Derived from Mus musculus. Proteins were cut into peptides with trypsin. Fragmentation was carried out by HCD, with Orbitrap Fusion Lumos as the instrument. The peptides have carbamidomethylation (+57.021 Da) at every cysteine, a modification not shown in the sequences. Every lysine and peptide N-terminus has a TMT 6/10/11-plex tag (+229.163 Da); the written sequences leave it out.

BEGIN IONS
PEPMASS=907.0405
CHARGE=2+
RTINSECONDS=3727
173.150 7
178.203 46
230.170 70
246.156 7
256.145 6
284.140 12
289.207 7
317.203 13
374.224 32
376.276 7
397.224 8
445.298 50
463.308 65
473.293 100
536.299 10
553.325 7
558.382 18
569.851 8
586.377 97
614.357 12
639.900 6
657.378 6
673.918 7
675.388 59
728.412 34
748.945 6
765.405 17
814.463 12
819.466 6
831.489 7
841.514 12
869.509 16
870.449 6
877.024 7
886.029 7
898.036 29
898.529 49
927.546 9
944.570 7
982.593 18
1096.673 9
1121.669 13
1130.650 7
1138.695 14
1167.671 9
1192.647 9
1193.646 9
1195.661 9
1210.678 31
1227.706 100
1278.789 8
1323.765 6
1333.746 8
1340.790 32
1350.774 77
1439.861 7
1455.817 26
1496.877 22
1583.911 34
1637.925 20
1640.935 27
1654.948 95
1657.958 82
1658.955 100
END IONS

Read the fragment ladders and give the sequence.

The precursor is at m/z 907.0405, its charge is 2+, and its neutral mass is 1812.066 Da.

Reading from the C-terminal end, the y series starts at water plus a proton (19.018):
y1 376.276: +357.258 = K(+229.16)
y2 463.308: +87.032 = S
y4 675.388: +212.080 = possibly D + P (order not shown)
y5 831.489: +156.101 = R
y6 944.570: +113.081 = L/I
y7 1130.650: +186.080 = W
y8 1227.706: +97.056 = P
y9 1340.790: +113.084 = L/I
y10 1439.861: +99.071 = V
y11 1496.877: +57.016 = G
Last y ion to whole peptide (MH+): 316.20 = S with the terminal +229.16

Reading from the N-terminal end, the b series starts at a proton (1.007):
b1 317.203: +316.196 = S with the terminal +229.16
b2 374.224: +57.021 = G
b3 473.293: +99.069 = V
b4 586.377: +113.084 = L/I
b6 869.509: +283.132 = possibly P + W (order not shown)
b7 982.593: +113.084 = L/I
b8 1138.695: +156.102 = R
b10 1350.774: +212.079 = possibly D + P (order not shown)
Last b ion to MH+ minus water: 444.29 = possibly K(+229.16) + S (order not shown)

Result: SGVLPWLR[212.079]SK, incomplete where a mass is shown. L is written for L/I.

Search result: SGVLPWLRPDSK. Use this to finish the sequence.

PD accounts for the 212.079 gap (calc. 212.080).
The whole peptide comes to 1812.066 Da, against 1812.066 measured.

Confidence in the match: confident, 99%
Fragment ions:
- y_1 +K, 376.28
- y_2 +S, 463.31
- y_4 +PD, 675.39
- y_5 +R, 831.49
- y_6 +L, 944.57
- y_7 +W, 1130.65
- y_8 +P, 1227.71
- y_8++, 614.36
- y_9 +L, 1340.79
- y_10 +V, 1439.86
- y_11 +G, 1496.88
- y_11++, 748.95
- b_1 +S, 317.20
- b_2 +G, 374.22
- b_3 +V, 473.29
- b_4 +L, 586.38
- b_6 +PW, 869.51
- b_7 +L, 982.59
- b_8 +R, 1138.70
- b_8++, 569.85
- b_10 +PD, 1350.77
- y_4-H2O, 657.38
- y_5-NH3, 814.46
- y_6-NH3, 927.55
- y_8-NH3, 1210.68
- y_9-NH3, 1323.77
- b_8-NH3, 1121.67
- b_10-NH3, 1333.75
- a_1, 289.21
- a_3, 445.30
- a_4, 558.38
- a_6, 841.51
- precursor-H2O++, 898.04
- precursor-NH3++, 898.53
- int PW-CO, 256.15
- int PW, 284.14
- int LPW, 397.22
- int PWLR, 553.33
- int PWLRPD, 765.41
- tag ion, 230.17